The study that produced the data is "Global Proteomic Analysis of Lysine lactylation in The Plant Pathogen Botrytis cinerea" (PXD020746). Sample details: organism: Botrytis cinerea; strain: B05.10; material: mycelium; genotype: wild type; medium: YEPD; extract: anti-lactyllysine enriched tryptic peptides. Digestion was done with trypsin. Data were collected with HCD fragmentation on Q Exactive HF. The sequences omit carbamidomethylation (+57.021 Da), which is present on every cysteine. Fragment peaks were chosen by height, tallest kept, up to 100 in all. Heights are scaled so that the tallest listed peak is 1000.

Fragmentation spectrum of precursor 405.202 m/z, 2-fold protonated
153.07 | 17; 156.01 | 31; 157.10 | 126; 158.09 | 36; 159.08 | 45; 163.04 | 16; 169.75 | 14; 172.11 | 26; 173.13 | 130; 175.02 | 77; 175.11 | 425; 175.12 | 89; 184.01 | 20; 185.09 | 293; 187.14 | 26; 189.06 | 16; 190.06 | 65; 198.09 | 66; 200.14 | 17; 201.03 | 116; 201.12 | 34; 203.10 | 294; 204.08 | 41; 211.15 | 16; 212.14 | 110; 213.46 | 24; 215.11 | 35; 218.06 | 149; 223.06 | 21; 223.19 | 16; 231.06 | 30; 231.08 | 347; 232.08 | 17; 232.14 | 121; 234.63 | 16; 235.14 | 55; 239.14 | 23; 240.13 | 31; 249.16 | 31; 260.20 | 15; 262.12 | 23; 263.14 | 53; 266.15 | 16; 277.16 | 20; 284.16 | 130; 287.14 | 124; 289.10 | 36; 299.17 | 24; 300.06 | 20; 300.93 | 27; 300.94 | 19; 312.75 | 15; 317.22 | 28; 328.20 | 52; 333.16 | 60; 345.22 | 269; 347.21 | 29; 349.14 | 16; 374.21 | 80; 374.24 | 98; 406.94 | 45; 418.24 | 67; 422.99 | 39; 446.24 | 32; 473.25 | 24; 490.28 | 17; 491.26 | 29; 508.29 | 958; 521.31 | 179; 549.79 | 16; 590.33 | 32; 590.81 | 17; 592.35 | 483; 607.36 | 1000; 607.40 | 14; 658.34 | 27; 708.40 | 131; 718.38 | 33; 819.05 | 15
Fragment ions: 260.20 = y2 +IK, 317.22 = y3 +G, 374.24 = y4 +G, 521.31 = y5 +F, 592.35 = y6 +A, 218.06 = b2 +GC, 289.10 = b3 +A, 190.06 = a2
Proposed peptide: GCAFGGIK, fairly high
Monoisotopic mass: 808.3902 Da
Matched intensity: 14%
Cleavages seen: 5 of 7
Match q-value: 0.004
Observed mass: 808.389 Da
Residues the ladder does not order: G1-C2, I7-K8